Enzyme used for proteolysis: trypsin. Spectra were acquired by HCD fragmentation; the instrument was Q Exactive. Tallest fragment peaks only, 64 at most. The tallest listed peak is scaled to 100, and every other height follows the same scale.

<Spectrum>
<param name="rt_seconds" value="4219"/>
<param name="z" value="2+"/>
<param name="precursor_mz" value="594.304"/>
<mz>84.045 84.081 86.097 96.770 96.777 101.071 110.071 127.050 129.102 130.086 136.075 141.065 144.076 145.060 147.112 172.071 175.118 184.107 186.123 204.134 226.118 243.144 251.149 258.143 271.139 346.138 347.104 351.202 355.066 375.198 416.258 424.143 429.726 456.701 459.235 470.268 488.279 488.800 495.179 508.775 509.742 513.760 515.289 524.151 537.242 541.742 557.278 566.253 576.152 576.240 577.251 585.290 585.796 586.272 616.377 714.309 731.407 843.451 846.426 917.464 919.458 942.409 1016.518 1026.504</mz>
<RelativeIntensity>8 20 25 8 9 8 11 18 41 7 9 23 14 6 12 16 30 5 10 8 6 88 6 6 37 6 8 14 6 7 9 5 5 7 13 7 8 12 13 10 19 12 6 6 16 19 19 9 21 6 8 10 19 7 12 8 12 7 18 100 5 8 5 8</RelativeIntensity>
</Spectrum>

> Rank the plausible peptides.
(+57.02)-NVADDKLAER, strong

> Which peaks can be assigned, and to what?
imm. E-H2O (84.045); imm. K-NH3 (84.081); imm. L/I (86.097); a1 (144.076); b1 (172.071); y1 (175.118); a2 (243.144); b2 (271.139); y3 (375.198); y8 2+ (459.235); y4-H2O (470.268); y4 (488.279); y9 2+ (508.775); prec-H2O 2+ (585.290); prec-NH3 2+ (585.796); y5 (616.377); y6 (731.407); y7 (846.426); y8 (917.464)

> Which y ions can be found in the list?
y1, y3, y4, y5, y6, y7, y8 and y9.

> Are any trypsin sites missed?
missed=1; after K6.